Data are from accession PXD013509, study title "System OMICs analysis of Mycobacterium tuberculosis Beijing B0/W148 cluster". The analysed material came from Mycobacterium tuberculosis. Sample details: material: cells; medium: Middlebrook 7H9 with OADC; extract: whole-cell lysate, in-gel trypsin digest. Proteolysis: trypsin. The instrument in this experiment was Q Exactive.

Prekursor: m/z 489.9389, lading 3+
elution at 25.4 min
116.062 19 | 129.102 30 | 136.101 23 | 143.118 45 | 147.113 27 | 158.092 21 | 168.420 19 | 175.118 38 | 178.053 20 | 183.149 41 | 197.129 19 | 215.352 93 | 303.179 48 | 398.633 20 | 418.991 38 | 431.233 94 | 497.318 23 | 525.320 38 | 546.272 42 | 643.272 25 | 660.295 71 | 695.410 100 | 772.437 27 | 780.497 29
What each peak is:
ion	m/z
b3^2	158.092
y1	175.118
y3	303.179
y5	431.233
a5	497.318
b5	525.320
y6	546.272
y7-NH3	643.272
y7	660.295
b7	695.410
Call: TGRPLIGINDGAGAR
Estimated probability: 0.99
Could also be: -
Mods: none
Formula: C61H106N22O20
Mass error: -0.3 ppm
Protein's organism: Mycobacterium tuberculosis